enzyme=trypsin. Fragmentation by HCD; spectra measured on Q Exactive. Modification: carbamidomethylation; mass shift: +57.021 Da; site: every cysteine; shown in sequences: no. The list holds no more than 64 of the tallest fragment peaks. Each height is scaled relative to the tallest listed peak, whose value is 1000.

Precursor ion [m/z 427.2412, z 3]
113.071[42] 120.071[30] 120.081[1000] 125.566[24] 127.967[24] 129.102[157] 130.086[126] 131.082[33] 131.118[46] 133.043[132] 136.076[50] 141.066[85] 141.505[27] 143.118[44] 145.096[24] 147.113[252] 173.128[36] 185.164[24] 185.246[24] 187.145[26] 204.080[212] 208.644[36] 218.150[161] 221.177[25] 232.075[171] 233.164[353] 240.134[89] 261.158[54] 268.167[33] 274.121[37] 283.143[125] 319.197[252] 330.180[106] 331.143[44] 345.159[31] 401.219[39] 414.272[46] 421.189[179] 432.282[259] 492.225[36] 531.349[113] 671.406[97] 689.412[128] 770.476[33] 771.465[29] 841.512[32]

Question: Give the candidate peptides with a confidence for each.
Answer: FLCAVGTVLTAK
Est. probability: 99%

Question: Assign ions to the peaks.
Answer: immonium F 120.081 | y1-H2O 129.102 | y1-NH3 130.086 | immonium C(cam) 133.043 | y1 147.113 | int(CA-CO) 204.080 | y2 218.150 | int(CA) 232.075 | a2 233.164 | b2 261.158 | int(LC) 274.121 | y3 319.197 | int(CAV) 331.143 | int(LCA) 345.159 | y4-H2O 414.272 | b3 421.189 | y4 432.282 | b4 492.225 | y5 531.349 | y7-H2O 671.406 | y7 689.412 | y8-H2O 770.476 | y8-NH3 771.465 | y9-H2O 841.512

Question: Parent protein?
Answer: Hemoglobin alpha, subunit A (HBAA, B5G3P7), residues 129 to 140.

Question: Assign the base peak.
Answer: Peak m/z 120.081 -> immonium F: the immonium ion of phenylalanine.

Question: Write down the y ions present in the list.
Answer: y1, y2, y3, y4, y5 and y7.